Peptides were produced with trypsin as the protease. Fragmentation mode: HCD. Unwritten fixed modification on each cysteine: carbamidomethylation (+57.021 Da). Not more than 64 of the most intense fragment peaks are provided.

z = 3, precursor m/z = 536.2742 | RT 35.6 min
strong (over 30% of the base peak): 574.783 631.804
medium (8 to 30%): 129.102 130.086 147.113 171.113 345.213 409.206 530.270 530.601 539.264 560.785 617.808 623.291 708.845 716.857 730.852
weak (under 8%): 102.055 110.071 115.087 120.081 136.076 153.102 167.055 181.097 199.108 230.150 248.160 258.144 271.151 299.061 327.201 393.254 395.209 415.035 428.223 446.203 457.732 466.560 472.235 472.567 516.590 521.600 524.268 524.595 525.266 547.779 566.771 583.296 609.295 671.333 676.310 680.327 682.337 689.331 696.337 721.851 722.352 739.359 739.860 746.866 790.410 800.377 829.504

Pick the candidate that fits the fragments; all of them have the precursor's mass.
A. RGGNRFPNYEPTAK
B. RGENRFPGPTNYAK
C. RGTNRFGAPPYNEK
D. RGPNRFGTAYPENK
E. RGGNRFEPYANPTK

E

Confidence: confident
Fragment ions:
- 102.055: imm. E
- 120.081: imm. F
- 129.102: y1-H2O
- 130.086: y1-NH3
- 136.076: imm. Y
- 147.113: y1
- 171.113: int. PT-CO
- 181.097: int. PT-H2O
- 199.108: int. PT
- 230.150: y2-H2O
- 248.160: y2
- 271.151: b3
- 327.201: y3-H2O
- 345.213: y3
- 409.206: b7^2
- 446.203: int. PYAN
- 457.732: b8^2
- 524.268: b5-NH3
- 530.270: p-H2O^3
- 530.601: p-NH3^3
- 539.264: b9^2
- 574.783: b10^2
- 623.291: b11-NH3^2
- 631.804: b11^2
- 671.333: b6-NH3
- 680.327: b12^2
- 716.857: y13-H2O^2
- 721.851: b13-H2O^2
- 722.352: b13-H2O^2 isotope
- 730.852: b13^2
- 790.410: y7
- 800.377: b7-NH3